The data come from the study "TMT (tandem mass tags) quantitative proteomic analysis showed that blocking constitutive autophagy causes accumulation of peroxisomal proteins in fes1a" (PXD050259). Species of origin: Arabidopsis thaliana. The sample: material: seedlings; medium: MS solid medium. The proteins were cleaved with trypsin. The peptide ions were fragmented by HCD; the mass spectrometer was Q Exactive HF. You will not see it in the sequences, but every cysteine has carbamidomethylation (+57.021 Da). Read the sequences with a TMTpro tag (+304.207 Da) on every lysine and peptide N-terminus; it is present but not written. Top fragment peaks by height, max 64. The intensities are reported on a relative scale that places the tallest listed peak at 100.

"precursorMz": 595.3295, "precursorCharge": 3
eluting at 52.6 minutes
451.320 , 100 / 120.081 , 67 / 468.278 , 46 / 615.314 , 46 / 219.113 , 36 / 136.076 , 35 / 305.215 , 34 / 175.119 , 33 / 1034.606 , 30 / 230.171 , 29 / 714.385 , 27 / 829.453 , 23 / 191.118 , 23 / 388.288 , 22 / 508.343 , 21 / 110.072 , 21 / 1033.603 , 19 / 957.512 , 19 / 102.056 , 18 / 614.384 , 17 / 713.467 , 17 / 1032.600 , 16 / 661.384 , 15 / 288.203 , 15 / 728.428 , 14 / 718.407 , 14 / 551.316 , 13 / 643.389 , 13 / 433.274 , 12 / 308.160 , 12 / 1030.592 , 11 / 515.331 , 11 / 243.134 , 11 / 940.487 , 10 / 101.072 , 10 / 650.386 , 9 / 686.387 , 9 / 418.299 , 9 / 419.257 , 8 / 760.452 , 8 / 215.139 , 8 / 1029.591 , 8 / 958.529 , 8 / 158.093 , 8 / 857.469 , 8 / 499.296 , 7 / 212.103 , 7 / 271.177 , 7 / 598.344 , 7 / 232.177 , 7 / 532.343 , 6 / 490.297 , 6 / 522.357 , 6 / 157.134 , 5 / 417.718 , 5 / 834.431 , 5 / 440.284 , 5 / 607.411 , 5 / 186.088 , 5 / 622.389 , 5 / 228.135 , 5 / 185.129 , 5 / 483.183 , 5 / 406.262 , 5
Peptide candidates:
- YM(+15.99)VIQGEQGAVIR [99%]
Calculated mass: 1782.9623 Da | Error: +2.4 ppm | Matched intensity: 38% | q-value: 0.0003 | Observed mass: 1782.967 Da
Assigned peaks: y1 +R = 175.119 | y2 +I = 288.203 | y5 +GAV = 515.331 | y6 +Q = 643.389 | y8 +GE = 829.453 | y9 +Q = 957.512 | b1 +Y = 468.278 | b2 +M(+15.99) = 615.314 | b3 +V = 714.385 | y1-NH3 = 158.093 | y2-NH3 = 271.177 | y9-NH3 = 940.487 | b2-CH4SO = 551.316 | b3-CH4SO = 650.386 | a1 = 440.284 | a3 = 686.387 | int. GAV = 228.135 | imm(Q) = 101.072 | imm(E) = 102.056 | imm(Y) = 136.076 | tag ion = 305.215